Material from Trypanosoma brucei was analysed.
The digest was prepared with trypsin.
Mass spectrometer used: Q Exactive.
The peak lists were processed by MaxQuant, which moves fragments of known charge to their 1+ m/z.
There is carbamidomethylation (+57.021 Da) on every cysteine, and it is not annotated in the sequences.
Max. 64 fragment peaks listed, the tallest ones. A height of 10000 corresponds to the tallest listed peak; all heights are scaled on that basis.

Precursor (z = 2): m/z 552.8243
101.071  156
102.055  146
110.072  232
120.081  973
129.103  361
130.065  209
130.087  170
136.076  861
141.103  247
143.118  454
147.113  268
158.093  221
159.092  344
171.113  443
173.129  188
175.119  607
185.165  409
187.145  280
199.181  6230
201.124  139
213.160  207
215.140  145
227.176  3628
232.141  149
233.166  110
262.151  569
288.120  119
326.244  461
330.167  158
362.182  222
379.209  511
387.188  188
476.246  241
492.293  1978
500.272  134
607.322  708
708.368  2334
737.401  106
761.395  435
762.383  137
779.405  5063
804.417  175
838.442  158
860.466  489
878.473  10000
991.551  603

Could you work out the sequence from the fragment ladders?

Precursor (2+) at m/z 552.8243: neutral mass 1103.634 Da.

y ladder as read from the C-terminus, with water plus a proton (19.018) as the base:
y1 175.119: +156.101 = R
y2 232.141: +57.022 = G
y3 379.209: +147.068 = F
y4 492.293: +113.084 = L/I
y5 607.322: +115.029 = D
y6 708.368: +101.046 = T
y7 779.405: +71.037 = A
y8 878.473: +99.068 = V
y9 991.551: +113.078 = L/I
Mass difference, last y ion to MH+: 113.09 = L/I

b series (read from the N-terminus; start 1.007, a proton):
b2 227.176: +226.169 = a mass that would fit L/I + L/I
b3 326.244: +99.068 = V

Sequence matched: IIVATDIFGR (theoretical mass 1103.634 Da). The mass differences alone cannot distinguish L from I.

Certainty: 0.99
Peak annotations:
878.47  y8
199.18  a2
779.41  y7
227.18  b2
708.37  y6
492.29  y4
120.08  imm. F
607.32  y5
175.12  y1
991.55  y9
379.21  y3
860.47  y8-H2O
326.24  b3
143.12  int. VA-CO
171.11  int. VA
761.40  y7-H2O
185.17  int. IV-CO
362.18  y3-NH3
158.09  y1-NH3
213.16  int. IV
387.19  int. VATD
330.17  int. TDI
232.14  y2
762.38  y7-NH3
288.12  int. ATD